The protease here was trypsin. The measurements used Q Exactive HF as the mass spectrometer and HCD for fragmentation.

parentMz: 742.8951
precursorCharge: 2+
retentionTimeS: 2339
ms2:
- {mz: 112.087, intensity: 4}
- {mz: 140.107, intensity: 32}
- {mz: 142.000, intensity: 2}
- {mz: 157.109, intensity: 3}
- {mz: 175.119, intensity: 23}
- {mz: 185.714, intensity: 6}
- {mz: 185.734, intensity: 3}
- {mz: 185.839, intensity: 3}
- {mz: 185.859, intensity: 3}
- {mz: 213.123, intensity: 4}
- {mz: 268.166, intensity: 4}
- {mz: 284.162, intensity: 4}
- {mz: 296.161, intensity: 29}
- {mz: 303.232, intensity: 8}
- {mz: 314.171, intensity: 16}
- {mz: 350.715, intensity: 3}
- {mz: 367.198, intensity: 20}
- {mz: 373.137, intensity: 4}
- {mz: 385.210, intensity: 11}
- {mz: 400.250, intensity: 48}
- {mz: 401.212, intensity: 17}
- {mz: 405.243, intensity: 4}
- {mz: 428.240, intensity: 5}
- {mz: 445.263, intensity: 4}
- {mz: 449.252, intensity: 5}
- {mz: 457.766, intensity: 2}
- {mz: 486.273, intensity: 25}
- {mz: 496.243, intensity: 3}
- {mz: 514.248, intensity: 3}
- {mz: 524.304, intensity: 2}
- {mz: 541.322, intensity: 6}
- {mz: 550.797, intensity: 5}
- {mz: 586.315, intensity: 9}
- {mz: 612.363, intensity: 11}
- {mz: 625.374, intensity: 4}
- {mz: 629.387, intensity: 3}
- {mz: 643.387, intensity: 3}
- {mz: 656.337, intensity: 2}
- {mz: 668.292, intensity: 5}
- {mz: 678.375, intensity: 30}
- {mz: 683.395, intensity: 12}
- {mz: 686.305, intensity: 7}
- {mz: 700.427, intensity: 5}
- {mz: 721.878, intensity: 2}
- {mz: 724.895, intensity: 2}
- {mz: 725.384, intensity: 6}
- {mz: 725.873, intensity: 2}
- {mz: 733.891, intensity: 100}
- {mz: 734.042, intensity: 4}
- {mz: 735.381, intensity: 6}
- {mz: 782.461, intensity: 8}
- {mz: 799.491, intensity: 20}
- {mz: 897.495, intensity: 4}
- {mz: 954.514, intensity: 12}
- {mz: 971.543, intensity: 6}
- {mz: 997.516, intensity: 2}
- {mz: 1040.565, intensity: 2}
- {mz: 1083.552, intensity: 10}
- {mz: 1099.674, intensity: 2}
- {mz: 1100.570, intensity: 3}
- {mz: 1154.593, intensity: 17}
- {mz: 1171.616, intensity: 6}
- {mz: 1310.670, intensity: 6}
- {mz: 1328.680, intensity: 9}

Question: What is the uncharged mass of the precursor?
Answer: 1483.776 Da, obtained as 2 × (m/z − 1.00728).

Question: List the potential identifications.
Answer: EK[Propionyl]AEGDVAALNRR (high)

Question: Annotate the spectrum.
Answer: 112.087 [Imm-R-NH3], 157.109 [y1-H2O], 175.119 [y1], 296.161 [b2-H2O], 314.171 [b2], 350.715 [y6++], 367.198 [b3-H2O], 373.137 [int. AEGD], 385.210 [b3], 400.250 [y7++], 428.240 [y3-NH3], 445.263 [y3], 449.252 [y8-NH3++], 457.766 [y8++], 486.273 [y9++], 496.243 [b4-H2O], 514.248 [b4], 541.322 [y4-NH3], 550.797 [y10++], 586.315 [y11++], 612.363 [y5-NH3], 629.387 [y5], 668.292 [b6-H2O], 678.375 [y12++], 683.395 [y6-NH3], 686.305 [b6], 700.427 [y6], 733.891 [parent-H2O++], 782.461 [y7-NH3], 799.491 [y7], 897.495 [y8-NH3], 954.514 [y9-NH3], 971.543 [y9], 1083.552 [y10-NH3], 1100.570 [y10], 1154.593 [y11-NH3], 1171.616 [y11], 1310.670 [b12]

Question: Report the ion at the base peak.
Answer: Ion: parent-H2O++. m/z: 733.891. Corresponds to the whole peptide after loss of water.